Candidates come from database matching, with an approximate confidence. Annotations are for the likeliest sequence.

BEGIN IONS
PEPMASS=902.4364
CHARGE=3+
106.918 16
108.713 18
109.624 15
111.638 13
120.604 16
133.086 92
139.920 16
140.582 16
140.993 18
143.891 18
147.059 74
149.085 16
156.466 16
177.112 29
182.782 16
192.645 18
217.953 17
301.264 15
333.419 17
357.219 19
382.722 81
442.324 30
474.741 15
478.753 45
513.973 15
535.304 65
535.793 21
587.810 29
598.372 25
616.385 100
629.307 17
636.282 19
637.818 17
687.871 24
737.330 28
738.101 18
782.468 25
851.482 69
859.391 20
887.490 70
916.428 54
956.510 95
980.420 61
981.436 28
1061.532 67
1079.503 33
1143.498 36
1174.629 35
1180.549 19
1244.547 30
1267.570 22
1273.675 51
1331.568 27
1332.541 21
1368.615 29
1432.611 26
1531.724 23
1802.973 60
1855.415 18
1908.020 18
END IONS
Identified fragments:
b4: 616.39
b6: 887.49
b7: 1061.53
y8: 980.42
y8-CH4SO: 916.43
b9: 1273.68
y9: 1143.50
b8: 1174.63
b2: 442.32
y10: 1244.55
y12-CH4SO: 1368.62
y6: 737.33
y11: 1331.57
y12: 1432.61
b4-H2O: 598.37
y11-CH4SO: 1267.57
y5: 636.28
Proposed sequence: [TMT6plex]-LVSSPC[Propionamide]C[Propionamide]IVTSTYGWTANM[Oxidation]ER
Probability: 99%
Molecular formula: C113[13C]4H186N29[15N]O37S3
Precursor error: +0.4 ppm
Bond coverage: 12 of 20
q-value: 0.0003
Source protein: Heat shock protein HSP 90-beta (Hsp90ab1, P11499)
Organism: Mus musculus
Stretches of unproven order: L1-V2, P5-C6, G14-W15, A17-R21

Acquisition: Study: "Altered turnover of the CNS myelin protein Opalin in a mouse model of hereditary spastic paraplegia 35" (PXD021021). The sample was taken from Mus musculus. The sample: material: brain myelin; mixed conditions: wild type and FA2H knockout at 6, 13 and 17 months. The digestion used trypsin. The instrument used was LTQ Orbitrap Velos. Fragments with a clear isotope pattern were recalculated as singly charged ions.